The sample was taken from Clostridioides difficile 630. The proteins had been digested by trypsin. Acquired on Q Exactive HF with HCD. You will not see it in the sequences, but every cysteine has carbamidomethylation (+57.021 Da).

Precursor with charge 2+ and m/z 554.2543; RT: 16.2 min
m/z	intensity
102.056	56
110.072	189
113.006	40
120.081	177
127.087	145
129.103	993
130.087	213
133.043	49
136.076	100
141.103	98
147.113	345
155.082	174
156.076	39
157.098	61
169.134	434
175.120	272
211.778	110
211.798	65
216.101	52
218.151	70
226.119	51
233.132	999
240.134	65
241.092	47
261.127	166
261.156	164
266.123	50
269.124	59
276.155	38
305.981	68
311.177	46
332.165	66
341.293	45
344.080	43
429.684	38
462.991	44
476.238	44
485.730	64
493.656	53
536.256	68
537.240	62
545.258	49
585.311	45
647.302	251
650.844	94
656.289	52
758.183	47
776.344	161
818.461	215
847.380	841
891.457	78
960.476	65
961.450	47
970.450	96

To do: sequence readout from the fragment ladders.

Neutral precursor mass: 1106.494 Da, from m/z 554.2543 at charge 2+.

y series, reading in from the C-terminus, initial value water plus a proton (19.018):
y1 147.113: +128.095 = K
y2 218.151: +71.038 = A
y4 476.238: +258.087 = tentatively E + E
y6 647.302: +171.064 = maybe G + N; order not shown
y7 776.344: +129.042 = E
y8 847.380: +71.036 = A
y9 960.476: +113.096 = L/I
From the final y ion to the whole peptide (MH+): 147.03 = M(+15.99)

b ions read from the N-terminal end; the starting point is a proton (1.007):
b2 261.127: +260.120 = maybe L/I + M(+15.99), or P + Y; order not shown
b3 332.165: +71.038 = A

Combined: M[Oxidation]LAE[171.064 Da][258.087 Da]AK. These steps give only the mass of each gap. L is written for L/I.

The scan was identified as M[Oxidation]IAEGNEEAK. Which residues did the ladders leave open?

GN accounts for the 171.064 gap (calc. 171.064).
EE accounts for the 258.087 gap (calc. 258.085).
The peptide's calculated mass is 1106.491 Da.

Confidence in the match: 99%
Matched peaks: 102.056 is imm E, 129.103 is y(1)-H2O, 130.087 is y(1)-NH3, 147.113 is y(1), 218.151 is y(2), 233.132 is a(2), 261.127 is b(2), 332.165 is b(3), 476.238 is y(4), 647.302 is y(6), 776.344 is y(7), 847.380 is y(8), 960.476 is y(9)